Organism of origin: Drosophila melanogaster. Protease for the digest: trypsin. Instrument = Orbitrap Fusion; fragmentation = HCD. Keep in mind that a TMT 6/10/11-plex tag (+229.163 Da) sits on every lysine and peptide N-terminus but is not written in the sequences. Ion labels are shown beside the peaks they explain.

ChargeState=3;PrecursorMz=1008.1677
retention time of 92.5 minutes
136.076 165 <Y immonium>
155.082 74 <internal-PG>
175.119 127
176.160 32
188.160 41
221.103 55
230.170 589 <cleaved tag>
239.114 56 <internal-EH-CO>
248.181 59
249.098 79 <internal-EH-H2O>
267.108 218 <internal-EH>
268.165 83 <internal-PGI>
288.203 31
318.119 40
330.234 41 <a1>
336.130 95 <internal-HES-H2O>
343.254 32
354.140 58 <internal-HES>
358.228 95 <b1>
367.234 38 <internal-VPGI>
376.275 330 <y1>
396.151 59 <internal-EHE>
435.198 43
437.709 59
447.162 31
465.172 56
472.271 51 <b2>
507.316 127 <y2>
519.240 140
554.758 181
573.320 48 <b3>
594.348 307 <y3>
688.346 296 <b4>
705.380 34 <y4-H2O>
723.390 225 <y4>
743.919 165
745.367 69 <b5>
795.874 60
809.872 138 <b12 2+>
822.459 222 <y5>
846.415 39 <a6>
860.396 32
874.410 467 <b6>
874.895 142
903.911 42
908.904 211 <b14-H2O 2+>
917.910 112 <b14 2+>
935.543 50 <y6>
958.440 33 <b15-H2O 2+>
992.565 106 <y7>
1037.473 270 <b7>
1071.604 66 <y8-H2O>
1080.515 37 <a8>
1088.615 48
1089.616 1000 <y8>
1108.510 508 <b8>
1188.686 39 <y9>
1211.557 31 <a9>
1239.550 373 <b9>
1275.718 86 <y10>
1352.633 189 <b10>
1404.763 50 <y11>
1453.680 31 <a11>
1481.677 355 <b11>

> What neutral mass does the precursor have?
3021.481 Da [(m/z − 1.00728) × 3].

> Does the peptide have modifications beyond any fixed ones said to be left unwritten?
No.

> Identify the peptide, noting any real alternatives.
{"QNTDGEYAMLEHESVPGIVESMK": "99%"}

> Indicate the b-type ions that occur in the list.
b1, b2, b3, b4, b5, b6, b7, b8, b9, b10, b11, b12 and b14.

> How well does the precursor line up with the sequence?
Calc. m/z 1008.1682, error -0.5 ppm.

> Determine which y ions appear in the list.
y1, y2, y3, y4, y5, y6, y7, y8, y9, y10 and y11.

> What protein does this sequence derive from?
Isocitrate dehydrogenase (NAD(+)) 3 non-catalytic subunit gamma, isoform A (Idh3g, Q8MT18), residues 171 to 193.